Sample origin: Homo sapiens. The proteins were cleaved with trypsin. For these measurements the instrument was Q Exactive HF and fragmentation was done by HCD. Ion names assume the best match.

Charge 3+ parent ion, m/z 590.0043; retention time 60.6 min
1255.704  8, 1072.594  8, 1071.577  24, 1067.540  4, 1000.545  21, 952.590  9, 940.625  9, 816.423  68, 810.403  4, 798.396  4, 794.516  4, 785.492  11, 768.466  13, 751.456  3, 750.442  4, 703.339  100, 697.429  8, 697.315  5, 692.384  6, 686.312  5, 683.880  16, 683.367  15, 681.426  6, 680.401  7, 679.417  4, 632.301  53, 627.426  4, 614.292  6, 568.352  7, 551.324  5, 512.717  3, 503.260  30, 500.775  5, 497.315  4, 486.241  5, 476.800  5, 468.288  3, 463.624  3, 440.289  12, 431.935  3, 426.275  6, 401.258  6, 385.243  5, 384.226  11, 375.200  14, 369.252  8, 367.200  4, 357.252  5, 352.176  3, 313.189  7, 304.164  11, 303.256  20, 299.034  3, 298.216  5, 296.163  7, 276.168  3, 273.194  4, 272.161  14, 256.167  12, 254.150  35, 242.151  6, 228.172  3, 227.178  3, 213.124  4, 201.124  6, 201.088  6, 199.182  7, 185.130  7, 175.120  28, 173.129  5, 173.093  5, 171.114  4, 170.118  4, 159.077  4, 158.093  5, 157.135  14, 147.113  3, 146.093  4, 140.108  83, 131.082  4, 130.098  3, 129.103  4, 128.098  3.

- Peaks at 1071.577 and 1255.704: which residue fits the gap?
  Difference 184.127, in line with lysine (K) with propionylation (residue mass 184.121).

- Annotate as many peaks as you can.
  175.120 is y1 +R, 304.164 is y2 +E, 375.200 is y3 +A, 503.260 is y4 +Q, 632.301 is y5 +E, 703.339 is y6 +A, 352.176 is y6++, 816.423 is y7 +L, 1000.545 is y8 +K(+56.03), 500.775 is y8++, 1071.577 is y9 +A, 1255.704 is y10 +K(+56.03), 692.384 is y11++ +Q, 159.077 is b2 +AS, 272.161 is b3 +L, 385.243 is b4 +I, 697.429 is b6 +QK(+56.03), 768.466 is b7 +A, 952.590 is b8 +K(+56.03), 476.800 is b8++, 158.093 is y1-NH3, 614.292 is y5-H2O, 686.312 is y6-NH3, 683.880 is y11-NH3++, 254.150 is b3-H2O, 679.417 is b6-H2O, 680.401 is b6-NH3, 750.442 is b7-H2O, 468.288 is b8-NH3++, 131.082 is a2, 357.252 is a4, 157.135 is int. LA-CO, 173.093 is int. AE-CO, 173.129 is int. SL-CO, 185.130 is int. LA, 199.182 is int. LI-CO, 201.088 is int. AE, 201.124 is int. SL, 227.178 is int. LI, 228.172 is int. K(+56.03)A-CO, 242.151 is int. IQ, 256.167 is int. K(+56.03)A, 298.216 is int. K(+56.03)L, 313.189 is int. QK(+56.03), 369.252 is int. AK(+56.03)L, 384.226 is int. QK(+56.03)A, 426.275 is int. IQK(+56.03), 440.289 is int. K(+56.03)AK(+56.03)

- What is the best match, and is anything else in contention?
  ASLIQK(+56.03)AK(+56.03)LAEQAER
Est. probability: 0.90

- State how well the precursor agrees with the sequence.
  +1.1 ppm, based on a calculated m/z of 590.0036.